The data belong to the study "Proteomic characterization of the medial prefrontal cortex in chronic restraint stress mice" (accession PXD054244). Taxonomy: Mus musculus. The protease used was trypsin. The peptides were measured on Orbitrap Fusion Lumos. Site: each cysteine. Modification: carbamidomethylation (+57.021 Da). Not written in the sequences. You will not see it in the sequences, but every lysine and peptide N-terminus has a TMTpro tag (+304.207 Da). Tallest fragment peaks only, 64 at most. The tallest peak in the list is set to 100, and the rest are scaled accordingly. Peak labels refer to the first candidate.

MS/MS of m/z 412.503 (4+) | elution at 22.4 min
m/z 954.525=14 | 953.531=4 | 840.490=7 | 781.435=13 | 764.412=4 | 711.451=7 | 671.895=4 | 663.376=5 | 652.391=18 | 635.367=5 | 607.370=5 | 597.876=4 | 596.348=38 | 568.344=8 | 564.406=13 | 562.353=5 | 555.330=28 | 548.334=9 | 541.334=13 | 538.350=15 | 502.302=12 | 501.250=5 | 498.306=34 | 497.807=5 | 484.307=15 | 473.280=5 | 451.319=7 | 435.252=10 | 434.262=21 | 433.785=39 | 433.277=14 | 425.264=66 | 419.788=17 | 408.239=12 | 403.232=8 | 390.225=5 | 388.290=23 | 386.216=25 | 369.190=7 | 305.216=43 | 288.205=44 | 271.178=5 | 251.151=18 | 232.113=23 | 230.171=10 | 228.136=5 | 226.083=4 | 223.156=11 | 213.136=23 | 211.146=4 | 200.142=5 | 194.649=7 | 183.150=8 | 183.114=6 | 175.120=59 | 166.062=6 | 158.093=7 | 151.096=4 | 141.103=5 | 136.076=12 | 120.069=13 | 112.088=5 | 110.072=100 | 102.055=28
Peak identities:
y1 +R	175.12
y2 +L	288.21
y3 +H	425.26
y3^2	213.14
y4 +I	538.35
y5 +N	652.39
y6 +E	781.44
y7^2 +K	607.37
b1 +E	434.26
b2^2 +K	433.79
b3^2 +E	498.31
b4^2 +N	555.33
y1-17	158.09
y2-17	271.18
y5-17	635.37
y6-17	764.41
b6-17^2	671.90
internal NI-28	200.14
internal IH-28	223.16
internal NI	228.14
internal IH	251.15
internal KE	562.35
immonium E	102.06
immonium H	110.07
immonium R-17	112.09
tag ion	305.22
Sequence: EKENIHLR
Confidence: almost certain, 99%
Modifications: only the fixed ones; Monoisotopic mass: 1645.9761 Da; Cleavages seen: 7 of 7; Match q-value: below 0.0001; Protein: ERC protein 2 (Erc2, Q6PH08); Protein's organism: Mus musculus; Measured neutral mass: 1645.983 Da; Stretches of unproven order: none